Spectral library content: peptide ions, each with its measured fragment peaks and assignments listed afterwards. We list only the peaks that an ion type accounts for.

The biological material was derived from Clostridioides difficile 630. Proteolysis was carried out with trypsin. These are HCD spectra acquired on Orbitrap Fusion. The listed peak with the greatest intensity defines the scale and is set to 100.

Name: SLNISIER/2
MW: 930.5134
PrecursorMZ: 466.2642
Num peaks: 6
173.129 100 a2
175.118 51 y1
201.123 39 b2
504.278 40 y4
617.362 41 y5
731.409 61 y6
Certainty: near certain, 99%

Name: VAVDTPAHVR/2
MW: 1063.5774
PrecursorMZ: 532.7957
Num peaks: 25
171.113 79 b2
175.119 17 y1
187.108 8 int VD-CO
215.102 15 int VD
217.081 12 int DT
274.187 7 y2
286.138 11 int AVD
290.173 20 y5(2+)
298.140 7 int VDT-H2O
316.150 10 int VDT
331.689 11 y6-H2O(2+)
340.695 13 y6(2+)
387.187 6 int AVDT
389.207 8 y7-H2O(2+)
398.213 6 y7(2+)
411.246 13 y3
447.743 7 y8(2+)
482.285 9 y4
579.337 100 y5
680.384 77 y6
777.397 13 y7-H2O
778.391 9 y7-NH3
795.413 92 y7
894.479 49 y8
965.524 23 y9
Certainty: near certain, 99%

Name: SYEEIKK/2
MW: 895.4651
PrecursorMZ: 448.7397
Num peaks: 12
147.112 6 y1
223.108 100 a2
242.186 6 int IK
251.103 10 b2
259.093 13 int EE
265.120 3 int YE-CO
275.208 14 y2
293.113 3 int YE
388.292 7 y3
517.337 7 y4
628.371 6 y5-H2O
646.379 21 y5
Certainty: near certain, 99%

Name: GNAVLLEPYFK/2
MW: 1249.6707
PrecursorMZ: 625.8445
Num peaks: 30
147.112 8 y1
155.044 7 b2-NH3
171.113 7 int AV
172.072 77 b2
185.165 5 int VL-CO
199.181 8 int LL-CO
213.158 6 int VL
215.115 5 a3
215.138 6 int LE-CO
225.099 5 b3-H2O
227.102 4 int EP
227.175 9 int LL
233.127 11 int PY-CO
243.109 78 b3
243.135 5 int LE
261.123 22 int PY
276.169 6 y2-H2O
294.181 36 y2
314.182 8 a4
325.152 8 b4-NH3
342.175 10 b4
408.190 14 int PYF
438.234 4 b5-NH3
457.247 8 y3
554.298 100 y4
665.328 22 y5-H2O
683.340 12 y5
796.427 14 y6
909.514 36 y7
1008.557 8 y8
Certainty: near certain, 99%

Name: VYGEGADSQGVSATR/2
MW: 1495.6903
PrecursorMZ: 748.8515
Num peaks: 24
159.076 7 int SA
175.120 15 y1
187.072 19 int GE
221.093 10 int YG
235.144 96 a2
244.094 17 int GEG
263.139 28 b2
276.169 6 y2
315.131 6 int GEGA
320.161 28 b3
347.208 7 y3
350.135 11 int YGE
434.235 39 y4
533.306 9 y5
590.328 41 y6
718.387 23 y7
805.415 70 y8
920.442 54 y9
991.475 27 y10
1048.499 83 y11
1177.539 12 y12
1217.548 10 y13-NH3
1234.565 100 y13
1397.613 9 y14
Certainty: near certain, 99%

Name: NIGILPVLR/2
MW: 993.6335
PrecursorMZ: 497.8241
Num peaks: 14
175.119 12 y1
197.127 2 int PV
200.139 71 a2
228.134 20 b2
268.128 3 b3-NH3
271.175 3 y2-NH3
284.197 4 int IGI
285.155 10 b3
370.241 4 y3-NH3
467.298 9 y4-NH3
484.323 24 y4
597.407 20 y5
710.492 9 y6
767.513 100 y7
Certainty: near certain, 99%